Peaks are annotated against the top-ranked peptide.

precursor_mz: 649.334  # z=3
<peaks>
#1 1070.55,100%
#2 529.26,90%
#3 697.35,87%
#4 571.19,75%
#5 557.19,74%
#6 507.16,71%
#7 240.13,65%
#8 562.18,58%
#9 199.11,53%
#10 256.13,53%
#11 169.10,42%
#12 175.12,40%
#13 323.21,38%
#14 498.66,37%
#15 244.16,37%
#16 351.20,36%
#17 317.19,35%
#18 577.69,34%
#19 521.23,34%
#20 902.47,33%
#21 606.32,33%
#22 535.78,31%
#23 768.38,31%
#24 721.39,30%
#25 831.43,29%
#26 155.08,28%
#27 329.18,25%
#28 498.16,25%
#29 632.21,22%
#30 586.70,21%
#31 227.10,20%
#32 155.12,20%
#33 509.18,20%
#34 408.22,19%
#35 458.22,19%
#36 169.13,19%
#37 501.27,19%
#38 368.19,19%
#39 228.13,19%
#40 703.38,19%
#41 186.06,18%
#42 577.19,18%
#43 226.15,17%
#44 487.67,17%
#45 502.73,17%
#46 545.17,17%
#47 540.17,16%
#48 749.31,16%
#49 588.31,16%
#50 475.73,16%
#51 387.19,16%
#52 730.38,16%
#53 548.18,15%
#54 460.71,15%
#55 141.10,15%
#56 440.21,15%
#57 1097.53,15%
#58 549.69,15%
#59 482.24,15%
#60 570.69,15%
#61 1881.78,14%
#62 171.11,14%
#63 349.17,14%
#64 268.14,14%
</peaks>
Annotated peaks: 721.39 -> y8, 387.19 -> b3 +KEE, 458.22 -> b4 +A, 529.26 -> b5 +A, 697.35 -> b7 +PA, 349.17 -> b7++, 768.38 -> b8 +A, 1097.53 -> b11 +QNS, 199.11 -> y2-H2O, 606.32 -> y7-H2O, 703.38 -> y8-H2O, 240.13 -> b2-H2O, 440.21 -> b4-H2O, 256.13 -> b5-H2O++, 501.27 -> a5, 351.20 -> int PGPV, 368.19 -> int PAAQ, 408.22 -> int PGPVG, 482.24 -> int PAAQN
Peptide call: KEEAAPAAQNSKPGPVGPTP - 0.90
Modified residues: none
Calculated monoisotopic mass: 1944.9905 Da
Matched intensity: 33%
Bond coverage: 7 of 19
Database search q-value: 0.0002
Protein: Uncharacterized protein (NITMOv2_0744, A0A0K2G8B8)
Organism: Nitrospira moscoviensis
Observed mass: 1944.980 Da

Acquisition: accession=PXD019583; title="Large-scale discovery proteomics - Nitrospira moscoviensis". The sample material stems from Nitrospira moscoviensis. Enzymatic digestion was performed using trypsin. The data come from Q Exactive.